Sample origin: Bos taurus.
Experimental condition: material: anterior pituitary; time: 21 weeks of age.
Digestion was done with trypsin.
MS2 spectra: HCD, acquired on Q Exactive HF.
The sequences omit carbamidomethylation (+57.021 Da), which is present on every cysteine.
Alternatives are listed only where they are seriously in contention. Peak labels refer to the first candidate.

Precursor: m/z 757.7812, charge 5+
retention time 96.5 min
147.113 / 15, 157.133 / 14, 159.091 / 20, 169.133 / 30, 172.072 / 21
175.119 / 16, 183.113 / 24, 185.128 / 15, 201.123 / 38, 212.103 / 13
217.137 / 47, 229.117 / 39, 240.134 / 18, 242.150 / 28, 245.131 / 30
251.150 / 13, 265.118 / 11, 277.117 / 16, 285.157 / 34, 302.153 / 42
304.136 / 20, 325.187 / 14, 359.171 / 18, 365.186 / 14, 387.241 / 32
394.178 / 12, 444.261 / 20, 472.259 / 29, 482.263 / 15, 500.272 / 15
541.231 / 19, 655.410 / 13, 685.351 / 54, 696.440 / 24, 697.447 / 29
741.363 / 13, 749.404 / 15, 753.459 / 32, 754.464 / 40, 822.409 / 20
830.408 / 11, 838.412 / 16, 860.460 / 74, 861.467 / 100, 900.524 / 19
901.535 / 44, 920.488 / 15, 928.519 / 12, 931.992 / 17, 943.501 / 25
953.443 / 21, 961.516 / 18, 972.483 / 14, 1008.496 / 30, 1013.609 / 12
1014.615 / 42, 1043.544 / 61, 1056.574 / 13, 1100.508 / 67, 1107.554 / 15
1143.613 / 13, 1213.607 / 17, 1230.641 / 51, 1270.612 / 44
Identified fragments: y1 +K 147.113, y7 685.351, y8 +H 822.409, y9 +W 1008.496, y10 +V 1107.554, b2 +LD 229.117, b34^3 1213.607, a2 201.123, imm(W) 159.091
Possible sequences:
#1 LDMYVLHPPSAATTDHTLASVCALLVWHPAGPSEK	0.60
Measured neutral mass: 3783.870 Da
Probably mixed in: ALDTVLFGPPLLTR (2+, m/z 756.94): y1 175.119, b2 185.128, b5 500.272, y6 696.440, y7 753.459, y8 900.524, y9 1013.609